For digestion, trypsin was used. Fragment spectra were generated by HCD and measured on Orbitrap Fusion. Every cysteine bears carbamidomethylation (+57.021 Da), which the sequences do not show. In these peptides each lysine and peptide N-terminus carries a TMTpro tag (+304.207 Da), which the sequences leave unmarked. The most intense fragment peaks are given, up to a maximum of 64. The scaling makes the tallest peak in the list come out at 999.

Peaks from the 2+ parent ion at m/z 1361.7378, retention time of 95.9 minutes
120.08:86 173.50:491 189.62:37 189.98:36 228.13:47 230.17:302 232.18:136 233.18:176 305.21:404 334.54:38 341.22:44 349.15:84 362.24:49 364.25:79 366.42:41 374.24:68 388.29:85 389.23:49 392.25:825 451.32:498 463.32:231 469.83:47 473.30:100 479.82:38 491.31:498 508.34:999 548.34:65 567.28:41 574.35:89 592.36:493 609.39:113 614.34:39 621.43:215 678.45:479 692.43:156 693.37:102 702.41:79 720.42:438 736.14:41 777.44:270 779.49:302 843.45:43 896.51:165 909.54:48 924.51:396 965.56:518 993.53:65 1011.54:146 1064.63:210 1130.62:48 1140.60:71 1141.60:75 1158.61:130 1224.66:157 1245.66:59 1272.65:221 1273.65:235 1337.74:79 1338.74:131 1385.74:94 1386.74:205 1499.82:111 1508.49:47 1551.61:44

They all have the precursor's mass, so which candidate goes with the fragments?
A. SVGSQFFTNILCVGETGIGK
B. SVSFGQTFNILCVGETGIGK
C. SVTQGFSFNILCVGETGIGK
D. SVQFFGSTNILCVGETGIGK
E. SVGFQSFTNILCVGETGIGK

The answer is C. Matches among the b and y ions: 15 for A, 15 for B, 19 for C, 14 for D and 15 for E.

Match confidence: very high, 99%
Fragment ions: y2 508.34 | b1 392.25 | y7 965.56 | y1 451.32 | b2 491.31 | b3 592.36 | y4 678.45 | b4 720.42 | whole tag 305.21 | b6 924.51 | y5 779.49 | b5 777.44 | b9 M+1 1273.65 | a2 463.32 | b9 1272.65 | y3 621.43 | y8 1064.63 | a6 896.51 | y9 1224.66 | a4 692.43 | b7 1011.54 | b8 1158.61 | b2-H2O 473.30 | b10 1385.74 | b3-H2O 574.35 | immonium F 120.08 | int(SFN) 349.15 | a1 364.25 | y10 1337.74 | b4-H2O 702.41 | b8-H2O M+1 1141.60 | b8-H2O 1140.60 | b7-H2O 993.53 | a8 1130.62 | int(NI) 228.13 | int(NIL) 341.22